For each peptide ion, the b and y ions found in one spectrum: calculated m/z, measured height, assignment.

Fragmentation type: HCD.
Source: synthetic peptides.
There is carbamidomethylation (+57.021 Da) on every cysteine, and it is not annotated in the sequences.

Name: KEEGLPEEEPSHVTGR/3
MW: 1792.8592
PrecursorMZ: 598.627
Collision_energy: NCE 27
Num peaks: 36
175.12 10 y1
232.14 20 y2
258.14 50 b2
285.16 120 y5^2
327.68 20 b6^2
328.68 20 y6^2
333.19 120 y3
377.20 589 y7^2
387.19 50 b3
392.20 10 b7^2
432.26 140 y4
441.73 120 y8^2
456.72 30 b8^2
506.25 70 y9^2
521.24 20 b9^2
557.29 290 b5
569.32 80 y5
570.77 30 y10^2
619.29 999 y11^2
654.35 10 b6
656.35 90 y6
675.84 40 y12^2
681.81 60 b12^2
704.35 100 y13^2
731.35 20 b13^2
753.40 390 y7
768.87 160 y14^2
783.39 100 b7
833.39 170 y15^2
882.44 50 y8
912.43 130 b8
1011.49 40 y9
1041.47 140 b9
1140.53 20 y10
1225.56 20 b11
1237.58 90 y11

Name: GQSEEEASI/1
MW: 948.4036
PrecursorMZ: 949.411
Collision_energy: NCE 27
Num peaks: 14
132.10 30 y1
186.09 340 b2
219.13 140 y2
273.12 220 b3
290.17 60 y3
402.16 240 b4
419.21 120 y4
531.20 370 b5
548.26 150 y5
660.25 649 b6
677.30 60 y6
731.28 999 b7
764.33 100 y7
818.32 729 b8

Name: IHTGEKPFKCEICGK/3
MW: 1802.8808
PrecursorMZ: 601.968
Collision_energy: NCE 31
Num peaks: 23
147.11 70 y1
204.13 120 y2
251.15 799 b2
352.20 80 b3
364.16 190 y3
383.66 10 y6^2
447.71 40 y7^2
477.25 70 y4
538.26 30 b5
569.77 110 y9^2
606.29 50 y5
633.82 140 y10^2
664.33 30 b11^2
666.36 20 b6
698.34 10 y11^2
726.85 220 y12^2
766.32 170 y6
777.38 999 y13^2
829.39 10 b14^2
845.91 60 y14^2
894.42 70 y7
1041.49 30 y8
1138.54 210 y9

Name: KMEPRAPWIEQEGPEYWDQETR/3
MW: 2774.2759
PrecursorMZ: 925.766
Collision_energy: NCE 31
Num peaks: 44
175.12 150 y1
260.14 90 b2
276.17 440 y2
389.19 260 b3
405.21 140 y3
405.72 30 b7^2
417.69 20 y6^2
498.76 280 b8^2
533.27 839 y4
555.30 360 b9^2
612.27 410 y9^2
619.82 440 b10^2
640.78 140 y10^2
642.34 80 b5
648.29 629 y5
683.85 420 b11^2
705.30 20 y11^2
713.38 150 b6
748.37 330 b12^2
776.88 190 b13^2
810.43 30 b7
825.41 30 b14^2
834.37 859 y6
889.93 100 b15^2
971.46 50 b16^2
996.51 310 b8
997.44 689 y7
1109.59 310 b9
1122.01 30 b18^2
1126.48 190 y8
1186.04 120 b19^2
1194.06 360 y19^2
1223.53 709 y9
1238.64 400 b10
1250.57 80 b20^2
1258.58 110 y20^2
1280.55 999 y10
1324.10 180 y21^2
1366.69 100 b11
1409.60 340 y11
1495.74 160 b12
1537.66 110 y12
1552.76 140 b13
1666.70 90 y13